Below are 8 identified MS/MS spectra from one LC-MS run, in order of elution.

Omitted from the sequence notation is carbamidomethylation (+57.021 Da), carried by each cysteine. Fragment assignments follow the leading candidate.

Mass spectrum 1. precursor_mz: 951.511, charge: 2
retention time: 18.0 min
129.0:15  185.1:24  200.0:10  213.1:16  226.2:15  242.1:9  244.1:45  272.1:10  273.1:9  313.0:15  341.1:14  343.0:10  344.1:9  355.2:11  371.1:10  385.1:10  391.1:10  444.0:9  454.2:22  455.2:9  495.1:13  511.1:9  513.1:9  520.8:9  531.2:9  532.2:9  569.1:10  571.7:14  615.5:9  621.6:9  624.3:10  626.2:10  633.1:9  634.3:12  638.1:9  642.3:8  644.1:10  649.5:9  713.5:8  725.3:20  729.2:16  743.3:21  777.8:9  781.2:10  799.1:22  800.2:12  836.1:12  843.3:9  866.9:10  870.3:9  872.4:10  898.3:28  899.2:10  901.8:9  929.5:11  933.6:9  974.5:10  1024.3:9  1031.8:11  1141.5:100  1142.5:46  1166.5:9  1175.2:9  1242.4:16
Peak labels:
mz,ion
129.0,y(1)-H2O
185.1,a(2)
213.1,b(2)
244.1,y(2)
272.1,a(3)
371.1,b(4)
454.2,b(5)-H2O
531.2,a(6)
642.3,b(7)-H2O
743.3,b(8)-H2O
872.4,y(9)
929.5,b(10)
1141.5,y(12)
1142.5,y(12) iso1
Call: IVSATSTTPATGNASTVVPK
Confidence in the match: 90%

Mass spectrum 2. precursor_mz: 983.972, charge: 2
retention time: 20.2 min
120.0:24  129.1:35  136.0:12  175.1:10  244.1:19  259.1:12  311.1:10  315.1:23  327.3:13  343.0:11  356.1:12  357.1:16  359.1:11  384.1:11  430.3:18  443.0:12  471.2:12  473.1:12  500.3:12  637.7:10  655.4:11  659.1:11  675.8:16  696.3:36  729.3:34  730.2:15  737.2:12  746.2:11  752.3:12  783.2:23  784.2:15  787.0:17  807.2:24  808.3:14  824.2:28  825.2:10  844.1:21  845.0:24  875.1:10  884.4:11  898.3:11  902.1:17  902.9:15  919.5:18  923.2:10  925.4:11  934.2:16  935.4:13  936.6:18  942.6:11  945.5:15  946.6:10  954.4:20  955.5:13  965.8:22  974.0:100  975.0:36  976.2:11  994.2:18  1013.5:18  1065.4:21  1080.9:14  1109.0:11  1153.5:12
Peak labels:
mz,ion
120.0,Imm-F
129.1,b(2)
696.3,y(6)
807.2,y(8)-NH3
808.3,y(8)-NH3 iso1
824.2,y(8)
825.2,y(8) iso1
884.4,b(11)-H2O or y(19) 2+
994.2,y(10)
1065.4,y(11)
Call: GAAPASSSSVSAGLGAGETDFK
Confidence in the match: 90%

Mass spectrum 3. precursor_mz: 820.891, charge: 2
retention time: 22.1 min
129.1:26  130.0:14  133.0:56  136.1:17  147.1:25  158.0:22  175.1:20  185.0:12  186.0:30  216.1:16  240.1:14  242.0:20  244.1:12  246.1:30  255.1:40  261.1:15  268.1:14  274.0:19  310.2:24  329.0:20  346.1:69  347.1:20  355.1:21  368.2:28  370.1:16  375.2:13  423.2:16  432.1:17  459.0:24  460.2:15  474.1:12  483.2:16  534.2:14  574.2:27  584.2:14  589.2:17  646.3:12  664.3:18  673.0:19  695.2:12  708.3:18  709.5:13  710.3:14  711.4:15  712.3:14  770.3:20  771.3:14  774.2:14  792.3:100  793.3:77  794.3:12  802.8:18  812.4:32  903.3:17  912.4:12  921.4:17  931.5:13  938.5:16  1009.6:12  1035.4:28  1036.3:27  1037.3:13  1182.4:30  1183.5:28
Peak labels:
mz,ion
129.1,y(1)-H2O
136.1,Imm-Y
147.1,y(1)
158.0,a(2)
186.0,b(2)
310.2,y(2)
329.0,b(3)-NH3
346.1,b(3)
423.2,y(3)
459.0,b(4)
534.2,y(4)-NH3
589.2,b(5)-NH3
695.2,y(6)
792.3,y(7)
903.3,y(8)-H2O
921.4,y(8)
1035.4,y(9)
1182.4,y(10)
Call: NACLFNEPGSQIYK
Confidence in the match: 99%

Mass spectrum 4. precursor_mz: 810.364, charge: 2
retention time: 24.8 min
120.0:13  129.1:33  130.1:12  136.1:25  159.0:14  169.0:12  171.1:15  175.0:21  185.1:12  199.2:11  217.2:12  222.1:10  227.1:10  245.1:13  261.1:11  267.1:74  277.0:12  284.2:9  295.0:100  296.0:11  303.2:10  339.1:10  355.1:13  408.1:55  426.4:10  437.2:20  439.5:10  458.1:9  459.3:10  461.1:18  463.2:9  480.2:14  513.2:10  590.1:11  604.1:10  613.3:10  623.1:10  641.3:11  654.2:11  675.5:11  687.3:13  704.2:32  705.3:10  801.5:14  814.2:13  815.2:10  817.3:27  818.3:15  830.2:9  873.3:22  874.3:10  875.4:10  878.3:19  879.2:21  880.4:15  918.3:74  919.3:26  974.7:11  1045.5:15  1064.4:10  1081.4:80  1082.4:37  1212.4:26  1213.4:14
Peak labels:
mz,ion
136.1,Imm-Y
175.0,y(1)
267.1,a(2)
277.0,b(2)-H2O
295.0,b(2)
408.1,b(3)
461.1,y(4)
590.1,y(5)
704.2,y(6)
705.3,y(6) iso1
801.5,precursor-H2O 2+
817.3,y(7)
818.3,y(7) iso1
918.3,y(8)
919.3,y(8) iso1
1064.4,y(9)-NH3
1081.4,y(9)
1082.4,y(9) iso1
1212.4,y(10)
1213.4,y(10) iso1
Call: MYLMYTINENGDR
Confidence in the match: 99%

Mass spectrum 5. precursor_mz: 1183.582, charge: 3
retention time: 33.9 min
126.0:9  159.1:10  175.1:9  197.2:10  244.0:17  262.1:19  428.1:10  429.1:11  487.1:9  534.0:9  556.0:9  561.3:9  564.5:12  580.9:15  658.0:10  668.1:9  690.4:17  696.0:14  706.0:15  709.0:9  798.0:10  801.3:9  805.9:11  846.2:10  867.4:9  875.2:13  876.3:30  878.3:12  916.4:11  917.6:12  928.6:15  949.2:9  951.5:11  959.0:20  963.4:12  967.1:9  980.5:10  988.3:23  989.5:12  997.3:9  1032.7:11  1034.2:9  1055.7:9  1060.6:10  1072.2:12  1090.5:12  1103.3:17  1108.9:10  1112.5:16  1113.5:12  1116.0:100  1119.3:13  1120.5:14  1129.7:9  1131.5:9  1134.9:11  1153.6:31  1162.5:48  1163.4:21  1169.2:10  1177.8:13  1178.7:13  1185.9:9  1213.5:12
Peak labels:
mz,ion
175.1,y(1)
428.1,b(4)
658.0,y(12) 2+
959.0,b(17) 2+
1032.7,b(18) 2+
1116.0,y(21) 2+
1177.8,precursor-H2O 3+
1213.5,y(11)
Call: KLADQCTGLQGFLIFHSFGGGTGSGFTSLLM[+15.9949]ER
Confidence in the match: 90%

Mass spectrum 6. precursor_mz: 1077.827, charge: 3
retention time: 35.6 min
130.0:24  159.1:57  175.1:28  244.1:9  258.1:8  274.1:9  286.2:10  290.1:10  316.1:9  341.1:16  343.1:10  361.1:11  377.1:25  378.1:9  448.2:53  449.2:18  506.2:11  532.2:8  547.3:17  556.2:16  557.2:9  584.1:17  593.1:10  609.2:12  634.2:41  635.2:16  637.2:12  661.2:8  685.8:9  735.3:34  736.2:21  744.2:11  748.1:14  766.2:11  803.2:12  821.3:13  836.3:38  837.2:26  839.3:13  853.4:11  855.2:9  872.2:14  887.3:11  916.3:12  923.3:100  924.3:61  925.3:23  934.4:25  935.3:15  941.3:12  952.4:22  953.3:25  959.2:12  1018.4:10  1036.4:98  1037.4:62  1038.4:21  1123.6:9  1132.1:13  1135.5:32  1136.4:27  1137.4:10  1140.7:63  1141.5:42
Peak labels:
mz,ion
159.1,Imm-W
175.1,y(1)
274.1,b(2)
290.1,y(2)
343.1,b(3)-H2O
361.1,b(3)
377.1,y(3)
378.1,y(3) iso1
448.2,y(4)
449.2,y(4) iso1
506.2,b(4)-H2O
547.3,y(5)
609.2,a(5)
634.2,y(6)
635.2,y(6) iso1
637.2,b(5)
661.2,y(12) 2+
735.3,y(7)
736.2,y(7) iso1
836.3,y(8)
837.2,y(8) iso1
839.3,b(14)-H2O 2+
853.4,b(7)
923.3,y(9)
924.3,y(9) iso1
934.4,b(8)-H2O
935.3,b(8)-H2O iso1
952.4,b(8)
1018.4,y(10)-H2O
1036.4,y(10)
1037.4,y(10) iso1
1135.5,y(11)
1136.4,y(11) iso1
1140.7,y(21) 2+
Call: WSSYISEVPDQGWCGASWVLSTTSVASDR
Confidence in the match: 99%

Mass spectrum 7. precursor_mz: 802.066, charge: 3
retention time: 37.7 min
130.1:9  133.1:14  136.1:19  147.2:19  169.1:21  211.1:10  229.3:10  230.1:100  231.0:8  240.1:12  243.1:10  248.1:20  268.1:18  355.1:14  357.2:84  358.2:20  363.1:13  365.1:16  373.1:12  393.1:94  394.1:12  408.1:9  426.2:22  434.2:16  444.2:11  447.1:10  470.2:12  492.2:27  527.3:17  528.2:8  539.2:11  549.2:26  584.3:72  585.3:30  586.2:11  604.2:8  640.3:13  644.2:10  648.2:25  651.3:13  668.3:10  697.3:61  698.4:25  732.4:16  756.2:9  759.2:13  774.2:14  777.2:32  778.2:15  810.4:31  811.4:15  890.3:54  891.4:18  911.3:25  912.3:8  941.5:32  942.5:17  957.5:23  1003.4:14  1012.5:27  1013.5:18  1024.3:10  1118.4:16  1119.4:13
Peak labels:
mz,ion
147.2,y(1)
230.1,a(3)
357.2,y(3)
358.2,y(3) iso1
373.1,b(4)
444.2,b(5)
470.2,y(4)
527.3,y(5)
584.3,y(6)
585.3,y(6) iso1
604.2,b(6)
640.3,b(12) 2+
697.3,y(7)
698.4,y(7) iso1
732.4,b(14) 2+
756.2,b(8)-H2O
774.2,b(8)
810.4,y(8)
811.4,y(8) iso1
911.3,b(17) 2+
941.5,y(9)
942.5,y(9) iso1
1012.5,y(10)
1013.5,y(10) iso1
1024.3,b(20) 2+
Call: GSIDACAVNCACLAMLIGGLPLK
Confidence in the match: 99%

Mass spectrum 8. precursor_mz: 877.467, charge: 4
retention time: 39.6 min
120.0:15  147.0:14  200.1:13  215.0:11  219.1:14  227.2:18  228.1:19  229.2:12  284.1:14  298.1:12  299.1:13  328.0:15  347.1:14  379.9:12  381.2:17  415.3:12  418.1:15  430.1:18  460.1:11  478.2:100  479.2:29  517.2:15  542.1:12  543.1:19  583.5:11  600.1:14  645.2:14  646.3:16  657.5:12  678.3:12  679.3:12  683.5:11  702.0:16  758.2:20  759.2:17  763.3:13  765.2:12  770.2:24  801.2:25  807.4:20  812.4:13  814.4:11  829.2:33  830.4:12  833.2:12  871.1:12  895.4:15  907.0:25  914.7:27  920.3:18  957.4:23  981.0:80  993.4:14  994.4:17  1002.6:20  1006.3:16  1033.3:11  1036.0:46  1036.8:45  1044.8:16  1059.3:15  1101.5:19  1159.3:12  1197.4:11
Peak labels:
mz,ion
120.0,Imm-F
147.0,y(1)
219.1,b(2)
284.1,y(2)
347.1,b(3)
381.2,y(3)
418.1,b(4)
460.1,y(4)-H2O
478.2,y(4)
479.2,y(4) iso1
517.2,b(5)
645.2,b(6)
678.3,y(6)
758.2,b(7)
807.4,y(7)
812.4,b(8)-NH3
829.2,b(8)
830.4,b(8) iso1
895.4,y(15) 2+
920.3,y(8)
1002.6,y(17) 2+
1033.3,y(9)
1044.8,b(19) 2+
1059.3,y(18) 2+
Call: FAQAVQIALSSNCITNQIQLLCLLESLPPHK
Confidence in the match: 99%

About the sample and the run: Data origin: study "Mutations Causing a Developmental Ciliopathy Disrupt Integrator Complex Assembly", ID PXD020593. The study's record names Drosophila melanogaster and Homo sapiens. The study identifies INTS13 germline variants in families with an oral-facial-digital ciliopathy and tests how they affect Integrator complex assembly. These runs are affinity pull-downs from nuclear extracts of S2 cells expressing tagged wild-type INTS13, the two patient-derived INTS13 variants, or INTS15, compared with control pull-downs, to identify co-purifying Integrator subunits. Nuclear extracts, anti-FLAG agarose immunoprecipitation, S-Trap digestion with trypsin; nanoLC-MS/MS on C18 PepMap column, Orbitrap Fusion, positive mode top-speed DDA with ion-trap CID MS/MS, label free. Sample conditions: strain: S2. For digestion, trypsin was used. The data come from Orbitrap Fusion. Fragment m/z values are accurate only to about 0.5.